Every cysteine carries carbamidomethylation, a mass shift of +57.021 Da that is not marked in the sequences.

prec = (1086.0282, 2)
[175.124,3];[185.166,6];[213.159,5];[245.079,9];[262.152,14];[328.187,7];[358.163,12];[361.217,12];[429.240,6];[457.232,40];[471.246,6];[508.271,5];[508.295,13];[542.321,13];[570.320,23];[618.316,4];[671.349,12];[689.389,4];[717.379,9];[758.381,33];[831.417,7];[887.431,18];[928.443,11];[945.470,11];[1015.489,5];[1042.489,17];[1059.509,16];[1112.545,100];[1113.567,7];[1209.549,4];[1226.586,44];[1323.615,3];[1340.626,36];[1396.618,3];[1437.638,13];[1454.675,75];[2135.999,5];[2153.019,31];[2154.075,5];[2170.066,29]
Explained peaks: 262.152 y(2); 361.217 y(3); 508.295 y(4); 671.349 y(5); 758.381 y(6); 887.431 y(7); 1015.489 y(8); 1112.545 y(9); 1226.586 y(10); 1340.626 y(11); 1454.675 y(12); 213.159 b(2); 328.187 b(3); 457.232 b(4); 570.320 b(5); 717.379 b(6); 831.417 b(7); 945.470 b(8); 1059.509 b(9); 1209.549 y(10)-NH3; 1323.615 y(11)-NH3; 1437.638 y(12)-NH3; 928.443 b(8)-NH3; 1042.489 b(9)-NH3; 1396.618 b(12)-NH3; 185.166 a(2); 542.321 a(5); 689.389 a(6); 245.079 int DE; 358.163 int DEI
Ranked matches:
  LVDEIFNNNPQESYFVSR, probability 0.99
Elemental formula: C97H143N25O32
Calculated mass: 2170.0331 Da
Precursor mass error: +4.0 ppm
Explained intensity: 85%

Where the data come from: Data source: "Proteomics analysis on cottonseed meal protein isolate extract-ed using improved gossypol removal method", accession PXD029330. organism=Gossypium hirsutum. Recorded for this sample: material: cottonseed meal protein isolate; treatment: gossypol removal (phosphoric acid in ethanol). Protein digestion was performed with trypsin. Measured on TripleTOF 6600.